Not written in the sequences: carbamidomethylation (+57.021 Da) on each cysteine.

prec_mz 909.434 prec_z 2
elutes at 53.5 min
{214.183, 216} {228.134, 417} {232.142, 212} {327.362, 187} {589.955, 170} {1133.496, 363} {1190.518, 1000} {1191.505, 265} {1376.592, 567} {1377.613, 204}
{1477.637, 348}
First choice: GAVLTWGCEEQNQLGR [fairly high]
Mods: only the fixed ones
Formula: C76H120N24O26S
Monoisotopic mass: 1816.8526 Da
Explained intensity: 74%
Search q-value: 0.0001
Source protein: RCC1-like domain-containing protein (ASPBRDRAFT_38459, A0A1L9UWJ0)
Organism: Aspergillus brasiliensis
Order not fixed by the main ion series: G1-V3, C8-L14, G15-R16
Assigned peaks:
228.13,b3
232.14,y2
1133.50,y9
1190.52,y10
1376.59,y11
1477.64,y12

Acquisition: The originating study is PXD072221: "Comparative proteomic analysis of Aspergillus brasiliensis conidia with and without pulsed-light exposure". The specimen is from Aspergillus brasiliensis CBS 101740. Sample details: strain: CBS 101740; material: conidia; treatment: untreated control; dose: 0 J/cm2. Proteolysis: trypsin. The measurements were made on Q Exactive HF.